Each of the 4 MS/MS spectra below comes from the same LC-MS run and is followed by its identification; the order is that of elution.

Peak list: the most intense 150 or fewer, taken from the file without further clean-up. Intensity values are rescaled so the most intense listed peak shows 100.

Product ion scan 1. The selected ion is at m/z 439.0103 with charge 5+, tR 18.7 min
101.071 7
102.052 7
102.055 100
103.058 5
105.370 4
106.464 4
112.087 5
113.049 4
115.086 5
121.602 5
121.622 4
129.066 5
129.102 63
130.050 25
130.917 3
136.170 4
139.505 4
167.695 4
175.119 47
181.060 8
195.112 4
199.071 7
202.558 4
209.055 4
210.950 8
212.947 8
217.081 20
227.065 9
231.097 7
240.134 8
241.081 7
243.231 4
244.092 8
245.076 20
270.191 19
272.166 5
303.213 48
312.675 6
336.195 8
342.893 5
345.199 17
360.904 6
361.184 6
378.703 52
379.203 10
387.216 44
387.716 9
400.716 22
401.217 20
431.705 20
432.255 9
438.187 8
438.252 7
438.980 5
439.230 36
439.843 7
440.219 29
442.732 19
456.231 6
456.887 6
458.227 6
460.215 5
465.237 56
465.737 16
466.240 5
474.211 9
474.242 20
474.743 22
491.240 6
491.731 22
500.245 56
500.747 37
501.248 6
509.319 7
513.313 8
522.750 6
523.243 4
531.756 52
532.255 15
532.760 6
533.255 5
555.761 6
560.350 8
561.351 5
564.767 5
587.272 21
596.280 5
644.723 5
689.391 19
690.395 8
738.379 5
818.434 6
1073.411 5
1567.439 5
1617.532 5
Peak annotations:
- y1, 175.119
- y2, 303.213
- y3, 432.255
- y4, 560.350
- y5, 689.391
- y5^2, 345.199
- y6, 818.434
- y7^2, 474.242
- y8^2, 531.756
- y9^2, 596.280
- b2, 270.191
- b4, 513.313
- b6^2, 378.703
- b7^2, 442.732
- b8^2, 500.245
- b9^2, 564.767
- y4-NH3^2, 272.166
- y5-H2O^2, 336.195
- y6-H2O^2, 400.716
- y7-H2O^2, 465.237
- y8-H2O^2, 522.750
- y8-NH3^2, 523.243
- y9-H2O^2, 587.272
- b5-NH3^2, 312.675
- b8-H2O^2, 491.240
- b8-NH3^2, 491.731
- b9-H2O^2, 555.761
- internal DE-CO, 217.081
- internal DE-H2O, 227.065
- internal DQ, 244.092
- internal DE, 245.076
- imm Q, 101.071
- imm E, 102.055
- imm R-NH3, 112.087
- imm E+i, 103.058
- b6^2+i, 379.203
- y6-H2O^2+i, 401.217
- y7-H2O^2+i, 465.737
- y7-H2O^2+2i, 466.240
- y7^2+i, 474.743
- b8^2+i, 500.747
- b8^2+2i, 501.248
- y8^2+i, 532.255
- y8^2+2i, 532.760
- y4+i, 561.351
- y5+i, 690.395
Peptide call: RLKDQDQDEDEEEKEKR picked at isotope +1
Confidence in the match: strong, 90%
Modified residues: none | Bond coverage: 13 of 16 | Protein's organism: Homo sapiens

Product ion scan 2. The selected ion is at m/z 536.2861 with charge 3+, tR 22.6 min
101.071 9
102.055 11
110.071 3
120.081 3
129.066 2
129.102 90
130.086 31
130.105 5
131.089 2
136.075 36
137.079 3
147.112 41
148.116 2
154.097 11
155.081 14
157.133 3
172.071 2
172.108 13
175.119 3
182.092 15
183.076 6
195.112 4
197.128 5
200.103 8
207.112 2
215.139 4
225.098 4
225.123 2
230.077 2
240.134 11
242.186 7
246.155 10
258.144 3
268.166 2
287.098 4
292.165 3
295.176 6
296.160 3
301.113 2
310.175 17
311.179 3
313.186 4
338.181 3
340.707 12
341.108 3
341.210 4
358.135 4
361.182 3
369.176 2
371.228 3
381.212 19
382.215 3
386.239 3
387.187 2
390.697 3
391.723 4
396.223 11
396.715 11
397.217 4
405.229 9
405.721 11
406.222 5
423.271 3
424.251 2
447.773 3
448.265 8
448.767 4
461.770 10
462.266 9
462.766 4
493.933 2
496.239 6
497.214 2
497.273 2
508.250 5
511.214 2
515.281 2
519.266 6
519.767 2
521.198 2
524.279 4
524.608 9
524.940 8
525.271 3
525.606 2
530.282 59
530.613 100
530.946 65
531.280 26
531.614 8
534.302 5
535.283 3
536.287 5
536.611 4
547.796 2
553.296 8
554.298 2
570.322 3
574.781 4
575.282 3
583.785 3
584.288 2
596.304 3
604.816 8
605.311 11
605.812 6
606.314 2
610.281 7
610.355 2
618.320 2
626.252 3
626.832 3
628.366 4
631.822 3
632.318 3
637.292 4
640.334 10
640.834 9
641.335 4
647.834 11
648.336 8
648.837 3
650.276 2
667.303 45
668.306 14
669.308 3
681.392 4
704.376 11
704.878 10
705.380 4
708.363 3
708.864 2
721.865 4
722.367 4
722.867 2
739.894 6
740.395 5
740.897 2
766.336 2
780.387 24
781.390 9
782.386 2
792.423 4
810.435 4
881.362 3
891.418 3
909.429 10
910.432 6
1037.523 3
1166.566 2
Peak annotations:
- y1, 147.112
- y2, 310.175
- y3, 381.212
- y4, 496.239
- y5, 610.281
- y6, 667.303
- y7, 780.387
- y7^2, 390.697
- y8, 909.429
- y9, 1037.523
- y9^2, 519.266
- y10, 1166.566
- y10^2, 583.785
- y11^2, 647.834
- y12^2, 704.376
- y13^2, 739.894
- b2, 200.103
- b3, 313.186
- b5, 570.322
- y1-H2O, 129.102
- y1-NH3, 130.086
- y2-H2O, 292.165
- y6-NH3, 650.276
- y8-H2O, 891.418
- y10-H2O^2, 574.781
- b2-H2O, 182.092
- b2-NH3, 183.076
- b3-H2O, 295.176
- b3-NH3, 296.160
- b4-H2O, 423.271
- b4-NH3, 424.251
- b5-NH3, 553.296
- b6-NH3, 681.392
- b6-H2O^2, 340.707
- b7-NH3, 810.435
- b7-H2O^2, 405.229
- b7-NH3^2, 405.721
- b8-H2O^2, 461.770
- b8-NH3^2, 462.266
- b10-NH3^2, 547.796
- b11-H2O^2, 604.816
- b11-NH3^2, 605.311
- b12-H2O^2, 640.334
- b13-H2O^2, 721.865
- a1, 101.071
- a2, 172.108
- p-H2O^3, 530.282
- p-NH3^3, 530.613
- p^3, 536.287
- internal GN, 172.071
- internal ND, 230.077
- internal KE-H2O, 240.134
- internal LK, 242.186
- internal KE, 258.144
- internal GND, 287.098
- internal NDA, 301.113
- internal GNDA, 358.135
- internal EKE-H2O, 369.176
- internal LKE, 371.228
- internal KEK, 386.239
- internal EKE, 387.187
- internal KEKE, 515.281
- imm E, 102.055
- imm Y, 136.075
- y1-H2O+i, 130.105
- y1-NH3+i, 131.089
- imm Y+i, 137.079
- y1+i, 148.116
- y2+i, 311.179
- b6-H2O^2+i, 341.210
- y3+i, 382.215
- b7-NH3^2+i, 406.222
- b8-NH3^2+i, 462.766
- y9^2+i, 519.767
- p-NH3^3+i, 530.946
- p-NH3^3+2i, 531.280
- p-NH3^3+3i, 531.614
- b5-NH3+i, 554.298
- y10-H2O^2+i, 575.282
- y10^2+i, 584.288
- b11-NH3^2+i, 605.812
- b11-NH3^2+2i, 606.314
- b12-H2O^2+i, 640.834
- b12-H2O^2+2i, 641.335
- y11^2+i, 648.336
- y11^2+2i, 648.837
- y6+i, 668.306
- y6+2i, 669.308
- y12^2+i, 704.878
- y12^2+2i, 705.380
- b13-H2O^2+i, 722.367
- b13-H2O^2+2i, 722.867
- y13^2+i, 740.395
- y13^2+2i, 740.897
- y7+i, 781.390
- y7+2i, 782.386
- y8+i, 910.432
Peptide call: QALKEKELGNDAYK
Confidence in the match: very strong, 99%
Modified residues: none | Mass error: +0.1 ppm | Bond coverage: 13 of 13 | Protein's organism: Homo sapiens

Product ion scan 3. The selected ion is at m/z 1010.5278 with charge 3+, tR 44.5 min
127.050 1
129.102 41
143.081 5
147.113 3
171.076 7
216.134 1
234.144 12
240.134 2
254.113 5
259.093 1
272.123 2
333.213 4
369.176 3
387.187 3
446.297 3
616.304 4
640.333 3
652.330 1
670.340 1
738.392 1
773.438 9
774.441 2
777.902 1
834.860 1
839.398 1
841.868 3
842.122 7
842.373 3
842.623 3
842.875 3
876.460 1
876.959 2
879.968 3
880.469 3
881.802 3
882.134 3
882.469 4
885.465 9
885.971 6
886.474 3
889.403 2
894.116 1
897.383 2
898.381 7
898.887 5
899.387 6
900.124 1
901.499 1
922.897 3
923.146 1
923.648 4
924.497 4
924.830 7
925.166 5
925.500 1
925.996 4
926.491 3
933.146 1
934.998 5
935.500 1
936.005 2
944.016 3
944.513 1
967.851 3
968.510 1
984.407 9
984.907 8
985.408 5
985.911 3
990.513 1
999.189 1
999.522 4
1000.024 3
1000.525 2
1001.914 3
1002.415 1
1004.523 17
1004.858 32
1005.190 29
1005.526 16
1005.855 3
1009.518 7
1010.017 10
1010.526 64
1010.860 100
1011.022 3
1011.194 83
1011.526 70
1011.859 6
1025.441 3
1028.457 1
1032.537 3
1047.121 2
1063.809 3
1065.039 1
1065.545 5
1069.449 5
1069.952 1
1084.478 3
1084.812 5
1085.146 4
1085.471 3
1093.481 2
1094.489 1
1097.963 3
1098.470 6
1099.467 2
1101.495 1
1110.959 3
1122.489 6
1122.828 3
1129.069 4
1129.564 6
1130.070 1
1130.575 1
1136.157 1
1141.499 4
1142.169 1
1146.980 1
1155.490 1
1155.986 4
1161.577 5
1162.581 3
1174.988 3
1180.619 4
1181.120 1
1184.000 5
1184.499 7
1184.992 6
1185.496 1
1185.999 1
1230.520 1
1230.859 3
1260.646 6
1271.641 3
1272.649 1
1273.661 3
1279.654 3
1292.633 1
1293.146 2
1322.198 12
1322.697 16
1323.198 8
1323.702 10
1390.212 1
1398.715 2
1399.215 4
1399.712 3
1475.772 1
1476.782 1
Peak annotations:
- y1, 147.113
- y2, 234.144
- y3, 333.213
- y4, 446.297
- y7, 773.438
- y8, 901.499
- y9, 1032.537
- y10, 1161.577
- y11, 1260.646
- y13, 1475.772
- y13^2, 738.392
- y16^2, 879.968
- y17^2, 944.016
- y21^2, 1180.619
- y23^2, 1273.661
- y24^2, 1322.198
- y24^3, 881.802
- y25^3, 924.497
- b2, 259.093
- b3, 387.187
- b6, 670.340
- b8, 885.465
- b11, 1271.641
- b14^2, 777.902
- b17^2, 934.998
- b18^2, 999.522
- b19^2, 1065.039
- b20^2, 1129.069
- b23^2, 1292.633
- b25^2, 1398.715
- y1-H2O, 129.102
- y2-H2O, 216.134
- b3-H2O, 369.176
- b6-H2O, 652.330
- b16-H2O^2, 876.460
- b16-NH3^2, 876.959
- b17-H2O^2, 925.996
- b18-H2O^2, 990.513
- b25-NH3^2, 1390.212
- p-H2O^3, 1004.523
- p^3, 1010.526
- y7+i, 774.441
- y16^2+i, 880.469
- y24^3+i, 882.134
- y24^3+2i, 882.469
- b8+i, 886.474
- y25^3+i, 924.830
- y25^3+2i, 925.166
- y25^3+3i, 925.500
- b17-H2O^2+i, 926.491
- b17^2+i, 935.500
- b17^2+2i, 936.005
- y17^2+i, 944.513
- b18^2+i, 1000.024
- b18^2+2i, 1000.525
- p-H2O^3+i, 1004.858
- p-H2O^3+2i, 1005.190
- p-H2O^3+3i, 1005.526
- p^3+i, 1010.860
- p^3+2i, 1011.194
- p^3+3i, 1011.526
- b20^2+i, 1129.564
- b20^2+2i, 1130.070
- b20^2+3i, 1130.575
- y10+i, 1162.581
- y21^2+i, 1181.120
- b11+i, 1272.649
- b23^2+i, 1293.146
- y24^2+i, 1322.697
- y24^2+2i, 1323.198
- y24^2+3i, 1323.702
- b25^2+i, 1399.215
- b25^2+2i, 1399.712
- y13+i, 1476.782
Peptide call: EEKPSVSKEEKPSVSKVEMQPTELVSK
Confidence in the match: very strong, 99%
Modified residues: none | Mass error: -0.7 ppm | Bond coverage: 17 of 26 | Protein's organism: Homo sapiens

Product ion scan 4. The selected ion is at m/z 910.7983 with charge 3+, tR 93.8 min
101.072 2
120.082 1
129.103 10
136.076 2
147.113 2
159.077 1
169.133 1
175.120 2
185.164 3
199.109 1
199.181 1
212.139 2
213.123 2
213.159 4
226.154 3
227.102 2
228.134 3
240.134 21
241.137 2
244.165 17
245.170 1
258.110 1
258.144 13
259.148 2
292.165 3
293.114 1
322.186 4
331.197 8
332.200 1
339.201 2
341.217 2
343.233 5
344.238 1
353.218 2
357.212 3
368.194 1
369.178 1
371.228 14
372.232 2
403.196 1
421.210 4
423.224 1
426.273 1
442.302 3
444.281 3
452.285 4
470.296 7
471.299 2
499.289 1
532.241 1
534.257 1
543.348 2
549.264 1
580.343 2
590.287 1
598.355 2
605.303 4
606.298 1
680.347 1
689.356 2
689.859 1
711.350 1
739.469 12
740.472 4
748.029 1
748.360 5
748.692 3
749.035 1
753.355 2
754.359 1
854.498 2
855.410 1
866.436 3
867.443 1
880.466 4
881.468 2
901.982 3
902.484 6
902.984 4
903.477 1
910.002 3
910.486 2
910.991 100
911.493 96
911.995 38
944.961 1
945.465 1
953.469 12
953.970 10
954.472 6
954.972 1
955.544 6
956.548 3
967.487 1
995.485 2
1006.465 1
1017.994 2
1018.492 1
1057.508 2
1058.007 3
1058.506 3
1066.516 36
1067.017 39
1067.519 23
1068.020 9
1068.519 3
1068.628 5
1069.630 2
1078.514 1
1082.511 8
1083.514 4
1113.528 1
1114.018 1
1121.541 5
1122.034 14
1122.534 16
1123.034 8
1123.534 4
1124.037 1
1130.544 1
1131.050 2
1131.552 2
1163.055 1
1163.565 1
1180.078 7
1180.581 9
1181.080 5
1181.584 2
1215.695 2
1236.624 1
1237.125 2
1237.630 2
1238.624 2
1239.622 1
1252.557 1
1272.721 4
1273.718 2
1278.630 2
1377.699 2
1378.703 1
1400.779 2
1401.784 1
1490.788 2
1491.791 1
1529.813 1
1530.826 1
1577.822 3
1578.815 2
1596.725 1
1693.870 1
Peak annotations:
- y1, 175.120
- y2, 322.186
- y5, 605.303
- y7, 880.466
- y8, 995.485
- y13, 1596.725
- y14^2, 855.410
- y16^2, 953.469
- y17^2, 1017.994
- y18^2, 1066.516
- y19^2, 1130.544
- y20^2, 1180.078
- y21^2, 1236.624
- b2, 159.077
- b3, 258.144
- b4, 371.228
- b5, 470.296
- b6, 598.355
- y16-NH3^2, 944.961
- y18-H2O^2, 1057.508
- y18-NH3^2, 1058.007
- y19-H2O^2, 1121.541
- y19-NH3^2, 1122.034
- b3-H2O, 240.134
- b4-H2O, 353.218
- b5-H2O, 452.285
- b6-H2O, 580.343
- a4, 343.233
- a5, 442.302
- internal VI-CO, 185.164
- internal PE-CO, 199.109
- internal VI, 213.159
- internal PE, 227.102
- internal VQ, 228.134
- internal IVQ, 341.217
- internal PEPV, 423.224
- imm Q, 101.072
- imm F, 120.082
- b3-H2O+i, 241.137
- b3+i, 259.148
- a4+i, 344.238
- b4+i, 372.232
- b5+i, 471.299
- y7+i, 881.468
- y16-NH3^2+i, 945.465
- y16^2+i, 953.970
- y16^2+2i, 954.472
- y16^2+3i, 954.972
- y17^2+i, 1018.492
- y18-NH3^2+i, 1058.506
- y18^2+i, 1067.017
- y18^2+2i, 1067.519
- y18^2+3i, 1068.020
- y19-NH3^2+i, 1122.534
- y19-NH3^2+2i, 1123.034
- y19-NH3^2+3i, 1123.534
- y19^2+i, 1131.050
- y19^2+2i, 1131.552
- y20^2+i, 1180.581
- y20^2+2i, 1181.080
- y20^2+3i, 1181.584
- y21^2+i, 1237.125
- y21^2+2i, 1237.630
Peptide call: GTVIVQPEPVLNEDKDDFKGPEFR picked at isotope +1
Confidence in the match: strong, 90%
Modified residues: none | Bond coverage: 14 of 23 | Protein's organism: Homo sapiens

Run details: The sample originates from Homo sapiens. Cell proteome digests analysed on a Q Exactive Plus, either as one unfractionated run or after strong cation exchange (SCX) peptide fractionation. Conditions of this sample: method: strong cation exchange fractionation; extract: strong cation exchange peptide fraction; fraction: SCX fraction 5. The sample was digested using trypsin. Ion dissociation was performed by HCD.